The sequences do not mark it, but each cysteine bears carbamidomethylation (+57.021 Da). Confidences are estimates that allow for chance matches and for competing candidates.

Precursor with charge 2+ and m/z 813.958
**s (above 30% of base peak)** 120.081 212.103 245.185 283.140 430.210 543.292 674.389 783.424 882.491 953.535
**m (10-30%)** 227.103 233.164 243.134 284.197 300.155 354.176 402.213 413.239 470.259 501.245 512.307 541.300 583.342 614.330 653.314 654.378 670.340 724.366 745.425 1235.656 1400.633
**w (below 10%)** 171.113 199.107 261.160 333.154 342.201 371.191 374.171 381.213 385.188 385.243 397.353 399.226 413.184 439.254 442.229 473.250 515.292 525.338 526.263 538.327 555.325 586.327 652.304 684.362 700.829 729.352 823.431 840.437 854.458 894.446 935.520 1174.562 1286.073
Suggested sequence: GLIEVAAEVAPNAFIL, probability 0.99
Modified residues: none; Formula: C76H123N17O22; Theoretical neutral mass: 1625.9029 Da; Intensity explained: 67%; Bond coverage: 11 of 15; Protein: Malate dehydrogenase (SMACR_07106, A0A8S8ZPP0); Residues: 101-116; Neutral mass: 1625.901 Da; Specificity: one end was not made by the enzyme
Fragment assignments: immonium F at 120.08, b2 at 171.11, internal PN at 212.10, internal FI-CO at 233.16, internal IE at 243.13, y2 at 245.19, internal FI at 261.16, internal APN at 283.14, b3 at 284.20, internal EVA at 300.16, internal NAF at 333.15, internal IEV at 342.20, internal APNA at 354.18, internal EVAA at 371.19, a4 at 385.24, b4 at 413.24, internal PNAF at 430.21, b5 at 512.31, internal PNAFI at 543.29, b6 at 583.34, b7 at 654.38, y6 at 674.39, y7 at 745.43, b8 at 783.42, b9 at 882.49, b10-H2O at 935.52, b10 at 953.54, b13 at 1235.66

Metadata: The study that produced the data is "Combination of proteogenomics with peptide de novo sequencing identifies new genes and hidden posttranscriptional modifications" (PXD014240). Sample origin: Sordaria macrospora. Conditions of this sample: strain: R19027 (wild type); genotype: wild type; genome: PRJNA391581; material: mycelium; time: 7 days; medium: BMM liquid medium; method: trypsin digestion, pH 8. Proteolytic enzyme: trypsin.